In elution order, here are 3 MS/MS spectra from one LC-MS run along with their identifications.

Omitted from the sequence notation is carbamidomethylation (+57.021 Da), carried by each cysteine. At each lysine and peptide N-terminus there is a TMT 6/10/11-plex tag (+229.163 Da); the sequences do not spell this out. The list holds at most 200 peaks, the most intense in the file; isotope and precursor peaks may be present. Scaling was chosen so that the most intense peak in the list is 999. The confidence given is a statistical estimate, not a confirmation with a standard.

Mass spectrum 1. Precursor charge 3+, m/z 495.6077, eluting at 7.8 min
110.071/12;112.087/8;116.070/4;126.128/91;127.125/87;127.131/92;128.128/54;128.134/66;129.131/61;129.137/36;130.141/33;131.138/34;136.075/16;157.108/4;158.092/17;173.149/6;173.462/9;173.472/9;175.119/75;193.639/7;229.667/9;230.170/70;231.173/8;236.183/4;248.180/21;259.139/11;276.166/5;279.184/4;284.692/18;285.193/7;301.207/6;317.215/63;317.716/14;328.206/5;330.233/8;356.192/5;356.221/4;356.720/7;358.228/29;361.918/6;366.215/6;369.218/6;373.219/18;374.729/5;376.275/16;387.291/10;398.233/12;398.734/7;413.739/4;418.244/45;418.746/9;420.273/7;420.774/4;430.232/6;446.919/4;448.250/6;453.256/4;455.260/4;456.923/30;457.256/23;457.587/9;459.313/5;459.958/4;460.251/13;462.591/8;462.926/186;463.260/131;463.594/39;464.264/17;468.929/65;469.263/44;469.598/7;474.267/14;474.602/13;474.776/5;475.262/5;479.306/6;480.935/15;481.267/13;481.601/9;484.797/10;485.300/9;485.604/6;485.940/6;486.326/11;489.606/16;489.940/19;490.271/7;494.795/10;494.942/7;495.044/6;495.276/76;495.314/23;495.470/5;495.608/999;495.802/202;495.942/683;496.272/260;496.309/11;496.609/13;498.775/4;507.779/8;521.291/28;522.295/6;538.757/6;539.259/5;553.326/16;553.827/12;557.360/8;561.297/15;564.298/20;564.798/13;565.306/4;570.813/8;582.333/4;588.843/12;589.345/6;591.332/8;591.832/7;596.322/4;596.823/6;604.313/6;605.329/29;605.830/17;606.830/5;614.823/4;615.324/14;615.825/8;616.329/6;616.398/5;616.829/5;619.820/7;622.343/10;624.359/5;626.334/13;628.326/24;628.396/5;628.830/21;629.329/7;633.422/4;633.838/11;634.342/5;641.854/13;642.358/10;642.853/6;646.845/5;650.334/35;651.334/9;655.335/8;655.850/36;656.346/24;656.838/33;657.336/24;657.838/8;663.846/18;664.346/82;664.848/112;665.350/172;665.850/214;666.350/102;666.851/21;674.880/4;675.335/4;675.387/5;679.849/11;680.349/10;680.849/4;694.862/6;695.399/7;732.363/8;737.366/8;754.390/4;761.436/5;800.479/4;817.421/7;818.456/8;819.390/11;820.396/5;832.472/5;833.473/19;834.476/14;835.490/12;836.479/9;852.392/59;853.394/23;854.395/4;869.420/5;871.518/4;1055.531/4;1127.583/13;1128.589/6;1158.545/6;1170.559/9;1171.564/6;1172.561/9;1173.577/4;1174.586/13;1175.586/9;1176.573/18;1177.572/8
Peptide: QYESDKTR
Estimated probability: 0.99
Alternative assignments: -
Mods: only the fixed ones
Elemental formula: C58[13C]8H107N15[15N]2O21
Calculated mass: 1483.8037 Da
Error: -1.6 ppm
Taxon: Chaetomium thermophilum
Fragment ions: 112.087 [imm(R-NH3)]; 126.128 [reporter]; 127.125 [reporter]; 127.131 [reporter]; 128.128 [reporter]; 128.134 [reporter]; 129.131 [reporter]; 129.137 [reporter]; 130.141 [reporter]; 131.138 [reporter]; 136.075 [imm(Y)]; 157.108 [y1-H2O]; 158.092 [y1-NH3]; 175.119 [y1]; 230.170 [cleaved tag]; 231.173 [cleaved tag iso1]; 259.139 [y2-NH3]; 276.166 [y2]; 317.215 [y3²⁺]; 317.716 [y3²⁺ iso1]; 330.233 [a1]; 358.228 [b1]; 366.215 [y4-NH3²⁺]; 374.729 [y4²⁺]; 418.244 [y5²⁺]; 418.746 [y5²⁺ iso1]; 489.606 [parent-H2O³⁺]; 489.940 [parent-H2O³⁺ iso1]; 490.271 [parent-H2O³⁺ iso2]; 495.608 [parent³⁺]; 495.942 [parent³⁺ iso1]; 521.291 [b2]; 522.295 [b2 iso1]; 564.298 [y7²⁺]; 564.798 [y7²⁺ iso1]; 596.322 [b6-H2O²⁺]; 605.329 [b6²⁺]; 605.830 [b6²⁺ iso1]; 616.398 [y3-NH3]; 622.343 [a3]; 633.422 [y3]; 646.845 [b7-H2O²⁺]; 650.334 [b3]; 651.334 [b3 iso1]; 655.850 [b7²⁺]; 656.346 [b7²⁺ iso1]; 737.366 [b4]; 818.456 [y5-NH3]; 835.490 [y5]; 852.392 [b5]; 853.394 [b5 iso1]; 854.395 [b5 iso2]; 1127.583 [y7]; 1128.589 [y7 iso1]

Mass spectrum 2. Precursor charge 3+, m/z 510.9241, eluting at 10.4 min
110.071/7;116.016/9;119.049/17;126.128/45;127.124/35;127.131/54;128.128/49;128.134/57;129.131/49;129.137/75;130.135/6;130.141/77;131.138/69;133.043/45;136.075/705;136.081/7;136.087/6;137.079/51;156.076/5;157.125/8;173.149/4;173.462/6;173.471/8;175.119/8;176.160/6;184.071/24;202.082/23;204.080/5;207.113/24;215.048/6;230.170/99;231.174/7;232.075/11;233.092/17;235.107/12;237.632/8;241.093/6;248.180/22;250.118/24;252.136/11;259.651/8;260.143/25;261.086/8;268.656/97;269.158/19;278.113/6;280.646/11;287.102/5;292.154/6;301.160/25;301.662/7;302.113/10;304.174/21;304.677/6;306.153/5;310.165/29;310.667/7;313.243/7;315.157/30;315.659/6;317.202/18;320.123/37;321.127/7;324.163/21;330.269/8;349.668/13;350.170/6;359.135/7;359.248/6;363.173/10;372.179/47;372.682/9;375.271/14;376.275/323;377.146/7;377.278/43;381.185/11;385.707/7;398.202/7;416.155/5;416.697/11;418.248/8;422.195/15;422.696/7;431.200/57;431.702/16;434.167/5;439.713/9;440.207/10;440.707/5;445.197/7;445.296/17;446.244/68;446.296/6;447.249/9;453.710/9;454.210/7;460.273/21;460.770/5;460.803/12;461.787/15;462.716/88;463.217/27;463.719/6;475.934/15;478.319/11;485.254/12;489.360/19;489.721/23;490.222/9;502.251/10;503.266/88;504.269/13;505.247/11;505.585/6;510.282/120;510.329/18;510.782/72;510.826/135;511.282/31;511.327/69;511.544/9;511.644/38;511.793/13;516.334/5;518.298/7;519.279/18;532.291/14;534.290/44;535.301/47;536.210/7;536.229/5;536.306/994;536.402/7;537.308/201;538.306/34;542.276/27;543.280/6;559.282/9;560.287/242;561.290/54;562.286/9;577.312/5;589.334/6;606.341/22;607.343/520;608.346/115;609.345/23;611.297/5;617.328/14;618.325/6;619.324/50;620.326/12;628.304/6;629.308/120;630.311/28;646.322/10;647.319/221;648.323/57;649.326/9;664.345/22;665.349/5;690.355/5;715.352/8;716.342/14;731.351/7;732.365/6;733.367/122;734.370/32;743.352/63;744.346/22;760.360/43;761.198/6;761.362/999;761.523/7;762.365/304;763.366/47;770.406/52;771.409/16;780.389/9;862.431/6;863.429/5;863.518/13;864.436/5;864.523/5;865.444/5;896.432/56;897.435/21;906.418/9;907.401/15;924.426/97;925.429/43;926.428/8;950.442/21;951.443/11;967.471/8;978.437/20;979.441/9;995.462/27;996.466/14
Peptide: SEGGSNYACK
Estimated probability: 0.99
Alternative assignments: -
Mods: only the fixed ones
Elemental formula: C58[13C]8H105N15[15N]2O22S
Calculated mass: 1529.7550 Da
Error: -2.9 ppm
Taxon: Chaetomium thermophilum
Fragment ions: 126.128 [reporter]; 127.124 [reporter]; 127.131 [reporter]; 128.128 [reporter]; 128.134 [reporter]; 129.131 [reporter]; 129.137 [reporter]; 130.135 [reporter]; 130.141 [reporter]; 131.138 [reporter]; 133.043 [imm(C(cam))]; 136.075 [imm(Y)]; 137.079 [imm(Y) iso1]; 184.071 [internal SN-H2O]; 202.082 [internal SN]; 204.080 [internal AC-CO]; 207.113 [internal YA-CO]; 230.170 [cleaved tag]; 231.174 [cleaved tag iso1]; 232.075 [internal AC]; 235.107 [internal YA]; 250.118 [internal NY-CO]; 260.143 [y2-NH3²⁺]; 268.656 [y2²⁺]; 269.158 [y2²⁺ iso1]; 278.113 [internal NY]; 304.174 [y3²⁺]; 304.677 [y3²⁺ iso1]; 317.202 [b1]; 359.248 [y1-NH3]; 376.275 [y1]; 377.278 [y1 iso1]; 385.707 [y4²⁺]; 418.248 [a2]; 446.244 [b2]; 447.249 [b2 iso1]; 485.254 [b3-H2O]; 503.266 [b3]; 504.269 [b3 iso1]; 505.247 [parent-NH3³⁺]; 505.585 [parent-NH3³⁺ iso1]; 518.298 [y2-H2O]; 519.279 [y2-NH3]; 532.291 [a4]; 536.306 [y2]; 537.308 [y2 iso1]; 542.276 [b4-H2O]; 543.280 [b4-H2O iso1]; 560.287 [b4]; 561.290 [b4 iso1]; 589.334 [y3-H2O]; 607.343 [y3]; 608.346 [y3 iso1]; 609.345 [y3 iso2]; 619.324 [a5]; 620.326 [a5 iso1]; 629.308 [b5-H2O]; 630.311 [b5-H2O iso1]; 647.319 [b5]; 648.323 [b5 iso1]; 649.326 [b5 iso2]; 733.367 [a6]; 734.370 [a6 iso1]; 743.352 [b6-H2O]; 761.362 [b6]; 762.365 [b6 iso1]; 763.366 [b6 iso2]; 770.406 [y4]; 771.409 [y4 iso1]; 896.432 [a7]; 897.435 [a7 iso1]; 906.418 [b7-H2O]; 907.401 [b7-NH3]; 924.426 [b7]; 925.429 [b7 iso1]; 926.428 [b7 iso2]; 967.471 [a8]; 978.437 [b8-NH3]; 979.441 [b8-NH3 iso1]; 995.462 [b8]; 996.466 [b8 iso1]

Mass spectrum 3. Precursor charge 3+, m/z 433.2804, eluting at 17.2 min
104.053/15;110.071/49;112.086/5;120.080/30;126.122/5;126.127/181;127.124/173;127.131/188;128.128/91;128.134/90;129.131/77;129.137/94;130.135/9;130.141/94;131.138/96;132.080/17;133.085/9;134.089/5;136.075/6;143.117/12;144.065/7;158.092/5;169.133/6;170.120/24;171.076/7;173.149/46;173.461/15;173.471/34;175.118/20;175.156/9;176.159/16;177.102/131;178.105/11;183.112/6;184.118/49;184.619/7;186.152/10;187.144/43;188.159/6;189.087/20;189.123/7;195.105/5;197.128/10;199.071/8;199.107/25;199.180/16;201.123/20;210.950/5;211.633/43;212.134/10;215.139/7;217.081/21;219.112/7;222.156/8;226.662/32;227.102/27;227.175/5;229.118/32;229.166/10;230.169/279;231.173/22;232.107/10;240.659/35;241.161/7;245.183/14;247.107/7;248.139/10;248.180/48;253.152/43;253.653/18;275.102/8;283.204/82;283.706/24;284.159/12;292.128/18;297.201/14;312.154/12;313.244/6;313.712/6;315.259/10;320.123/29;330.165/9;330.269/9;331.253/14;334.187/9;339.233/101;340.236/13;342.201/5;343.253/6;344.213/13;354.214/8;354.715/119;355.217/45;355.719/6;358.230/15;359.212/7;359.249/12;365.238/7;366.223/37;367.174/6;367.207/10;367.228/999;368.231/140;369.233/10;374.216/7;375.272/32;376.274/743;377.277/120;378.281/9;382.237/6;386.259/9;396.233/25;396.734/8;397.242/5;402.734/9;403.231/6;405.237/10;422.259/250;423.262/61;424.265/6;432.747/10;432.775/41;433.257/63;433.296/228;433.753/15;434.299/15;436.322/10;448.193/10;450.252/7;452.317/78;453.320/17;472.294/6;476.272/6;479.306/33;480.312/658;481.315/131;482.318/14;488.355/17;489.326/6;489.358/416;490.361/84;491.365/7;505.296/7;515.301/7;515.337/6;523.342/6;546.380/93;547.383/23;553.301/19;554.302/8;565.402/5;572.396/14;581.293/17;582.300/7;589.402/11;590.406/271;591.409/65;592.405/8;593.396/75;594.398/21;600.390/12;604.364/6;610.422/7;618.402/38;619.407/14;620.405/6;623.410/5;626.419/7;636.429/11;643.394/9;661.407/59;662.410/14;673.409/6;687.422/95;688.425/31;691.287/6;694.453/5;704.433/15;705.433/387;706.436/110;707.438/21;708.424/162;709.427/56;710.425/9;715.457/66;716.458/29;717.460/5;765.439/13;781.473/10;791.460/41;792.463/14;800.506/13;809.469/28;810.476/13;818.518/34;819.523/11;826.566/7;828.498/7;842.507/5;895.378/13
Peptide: HIIDTLK
Estimated probability: 0.99
Alternative assignments: -
Mods: only the fixed ones
Elemental formula: C54[13C]8H106N12[15N]2O15
Calculated mass: 1296.8171 Da
Error: +1.7 ppm
Taxon: Chaetomium thermophilum
Fragment ions: 110.071 [imm(H)]; 126.122 [reporter]; 126.127 [reporter]; 127.124 [reporter]; 127.131 [reporter]; 128.128 [reporter]; 128.134 [reporter]; 129.131 [reporter]; 129.137 [reporter]; 130.135 [reporter]; 130.141 [reporter]; 131.138 [reporter]; 184.118 [b1²⁺]; 184.619 [b1²⁺ iso1]; 187.144 [internal TL-CO]; 189.087 [internal DT-CO]; 197.128 [internal TL-H2O]; 199.071 [internal DT-H2O]; 199.180 [internal II-CO]; 201.123 [internal ID-CO]; 215.139 [internal TL]; 217.081 [internal DT]; 227.175 [internal II]; 229.118 [internal ID]; 230.169 [cleaved tag]; 231.173 [cleaved tag iso1]; 240.659 [b2²⁺]; 241.161 [b2²⁺ iso1]; 245.183 [y2²⁺]; 297.201 [b3²⁺]; 312.154 [internal IDT-H2O]; 330.165 [internal IDT]; 339.233 [a1]; 340.236 [a1 iso1]; 342.201 [internal IID]; 344.213 [y4-H2O²⁺]; 354.715 [b4²⁺]; 355.217 [b4²⁺ iso1]; 355.719 [b4²⁺ iso2]; 359.249 [y1-NH3]; 367.228 [b1]; 368.231 [b1 iso1]; 369.233 [b1 iso2]; 376.274 [y1]; 377.277 [y1 iso1]; 378.281 [y1 iso2]; 396.233 [b5-H2O²⁺]; 396.734 [b5-H2O²⁺ iso1]; 405.237 [b5²⁺]; 452.317 [a2]; 453.320 [a2 iso1]; 480.312 [b2]; 481.315 [b2 iso1]; 482.318 [b2 iso2]; 489.358 [y2]; 490.361 [y2 iso1]; 491.365 [y2 iso2]; 565.402 [a3]; 572.396 [y3-H2O]; 590.406 [y3]; 591.409 [y3 iso1]; 593.396 [b3]; 594.398 [b3 iso1]; 687.422 [y4-H2O]; 688.425 [y4-H2O iso1]; 705.433 [y4]; 706.436 [y4 iso1]; 707.438 [y4 iso2]; 708.424 [b4]; 709.427 [b4 iso1]; 710.425 [b4 iso2]; 781.473 [a5]; 791.460 [b5-H2O]; 792.463 [b5-H2O iso1]; 800.506 [y5-H2O]; 809.469 [b5]; 810.476 [b5 iso1]; 818.518 [y5]; 819.523 [y5 iso1]

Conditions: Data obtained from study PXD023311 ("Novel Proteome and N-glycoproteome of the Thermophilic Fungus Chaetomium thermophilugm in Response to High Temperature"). This one is from Thermochaetoides thermophila. The proteins underwent trypsin digestion. Tandem mass spectra were obtained on Q Exactive Plus by means of HCD fragmentation.